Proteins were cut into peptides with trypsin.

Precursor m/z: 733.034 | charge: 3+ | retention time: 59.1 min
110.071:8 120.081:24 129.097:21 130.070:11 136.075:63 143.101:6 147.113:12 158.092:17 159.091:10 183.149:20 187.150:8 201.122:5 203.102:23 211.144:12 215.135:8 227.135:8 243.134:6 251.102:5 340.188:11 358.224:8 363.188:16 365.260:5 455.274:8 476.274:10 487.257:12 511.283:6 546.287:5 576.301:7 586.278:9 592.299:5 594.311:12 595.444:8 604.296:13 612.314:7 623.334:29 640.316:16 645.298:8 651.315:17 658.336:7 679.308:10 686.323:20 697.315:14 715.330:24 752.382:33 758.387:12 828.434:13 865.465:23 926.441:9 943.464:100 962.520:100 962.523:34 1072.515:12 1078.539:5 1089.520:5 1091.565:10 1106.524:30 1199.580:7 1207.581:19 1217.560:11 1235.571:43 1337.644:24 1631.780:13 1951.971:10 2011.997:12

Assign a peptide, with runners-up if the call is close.
  NAIRPFEDYEPLEFLSEK (firm)

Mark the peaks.
120.081 = immonium F; 130.070 = y2-NH3(2+); 136.075 = immonium Y; 147.113 = y1; 158.092 = a2; 183.149 = int(PL-CO); 201.122 = int(LS); 211.144 = int(PL); 243.134 = int(LE); 340.188 = int(EPL); 363.188 = y3; 455.274 = b4; 476.274 = y4; 487.257 = int(PLEF); 546.287 = y9(2+); 623.334 = y5; 752.382 = y6; 828.434 = b7; 865.465 = y7; 926.441 = b8-NH3; 943.464 = b8; 962.520 = y8; 1078.539 = a9; 1091.565 = y9; 1106.524 = b9; 1207.581 = a10; 1217.560 = b10-H2O; 1235.571 = b10; 2011.997 = y16

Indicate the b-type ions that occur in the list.
b4, b7, b8, b9 and b10.

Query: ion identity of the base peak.
m/z 943.464: b8, the first 8 residues (NAIRPFED), charge 1+.

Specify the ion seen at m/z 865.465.
Identity of m/z 865.465: y7 - the last 7 residues (LEFLSEK), charge 1+.